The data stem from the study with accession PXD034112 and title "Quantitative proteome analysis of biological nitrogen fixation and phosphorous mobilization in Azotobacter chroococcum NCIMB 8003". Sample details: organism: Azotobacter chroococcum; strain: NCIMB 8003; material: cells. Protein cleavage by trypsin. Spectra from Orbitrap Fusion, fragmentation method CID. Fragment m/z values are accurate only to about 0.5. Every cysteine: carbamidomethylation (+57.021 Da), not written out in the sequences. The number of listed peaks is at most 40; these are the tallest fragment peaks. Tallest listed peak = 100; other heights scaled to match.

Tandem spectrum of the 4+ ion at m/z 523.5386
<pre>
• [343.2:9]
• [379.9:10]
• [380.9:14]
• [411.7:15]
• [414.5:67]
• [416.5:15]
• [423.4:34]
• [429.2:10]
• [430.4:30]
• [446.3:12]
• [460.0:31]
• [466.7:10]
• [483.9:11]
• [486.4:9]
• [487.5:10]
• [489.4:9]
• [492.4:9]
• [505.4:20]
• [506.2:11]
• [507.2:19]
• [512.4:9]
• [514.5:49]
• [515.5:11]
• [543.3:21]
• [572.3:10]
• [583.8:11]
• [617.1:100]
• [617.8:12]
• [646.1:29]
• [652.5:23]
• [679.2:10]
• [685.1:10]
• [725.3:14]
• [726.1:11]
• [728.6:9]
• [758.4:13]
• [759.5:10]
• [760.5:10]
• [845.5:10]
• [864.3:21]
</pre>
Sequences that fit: {"GVM(ox)KVSAVAPEHQVVEAPAR": 0.90}
Mods: oxidation on M3 | Chemical formula: C90H151N27O28S | Calculated mass: 2090.0943 Da | Mass error: +14.8 ppm | Share of listed intensity explained: 35% | Cleavages seen: 6 of 19 | Observed mass: 2090.125 Da
Identified fragments: 343.2 y3, 414.5 y4, 543.3 y5, 617.1 y11(2+), 652.5 y12(2+), 430.4 b9(2+), 725.3 b14(2+)